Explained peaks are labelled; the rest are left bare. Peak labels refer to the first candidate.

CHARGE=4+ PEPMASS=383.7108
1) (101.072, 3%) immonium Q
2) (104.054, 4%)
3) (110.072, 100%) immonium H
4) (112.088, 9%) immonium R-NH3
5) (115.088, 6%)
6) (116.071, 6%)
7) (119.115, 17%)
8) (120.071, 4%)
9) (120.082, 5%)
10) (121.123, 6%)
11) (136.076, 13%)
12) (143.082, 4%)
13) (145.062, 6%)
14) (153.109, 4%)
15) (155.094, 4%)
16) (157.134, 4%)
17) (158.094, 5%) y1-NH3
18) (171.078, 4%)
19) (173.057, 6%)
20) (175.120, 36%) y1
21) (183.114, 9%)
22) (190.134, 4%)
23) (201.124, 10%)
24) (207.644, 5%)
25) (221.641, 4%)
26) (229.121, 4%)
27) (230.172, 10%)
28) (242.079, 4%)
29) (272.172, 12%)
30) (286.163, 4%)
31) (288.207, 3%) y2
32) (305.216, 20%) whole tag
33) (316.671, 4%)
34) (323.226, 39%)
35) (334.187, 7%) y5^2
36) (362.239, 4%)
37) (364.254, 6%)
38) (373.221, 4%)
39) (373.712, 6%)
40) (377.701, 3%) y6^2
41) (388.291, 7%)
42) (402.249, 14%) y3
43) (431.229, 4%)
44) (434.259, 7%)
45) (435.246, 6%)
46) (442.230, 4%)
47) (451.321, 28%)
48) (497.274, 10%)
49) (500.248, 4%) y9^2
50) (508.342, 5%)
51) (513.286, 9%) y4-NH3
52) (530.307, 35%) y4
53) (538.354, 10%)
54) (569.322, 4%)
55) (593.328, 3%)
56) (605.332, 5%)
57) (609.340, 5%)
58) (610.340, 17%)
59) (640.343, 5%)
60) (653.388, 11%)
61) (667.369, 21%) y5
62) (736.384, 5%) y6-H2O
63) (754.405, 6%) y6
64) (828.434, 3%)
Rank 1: [+304.2071]-LDGSTSHQNLR
Certainty: 0.99
Molecular formula: C57[13C]7H107N19[15N]2O22 | Calculated mass: 1530.8075 Da | Share of listed intensity explained: 44% | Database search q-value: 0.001 | Protein: Fibronectin type III and SPRY domain-containing protein 1 (Fsd1, Q7TPM6) | Species: Mus musculus | Neutral mass: 1530.814 Da

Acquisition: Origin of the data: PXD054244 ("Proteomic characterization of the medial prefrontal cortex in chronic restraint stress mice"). The sample was sourced from Mus musculus. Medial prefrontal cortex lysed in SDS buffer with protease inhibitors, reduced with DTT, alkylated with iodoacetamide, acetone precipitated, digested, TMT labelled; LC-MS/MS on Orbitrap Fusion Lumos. Sample details: material: medial prefrontal cortex. Proteins were cut into peptides with trypsin. The instrument was Orbitrap Fusion Lumos.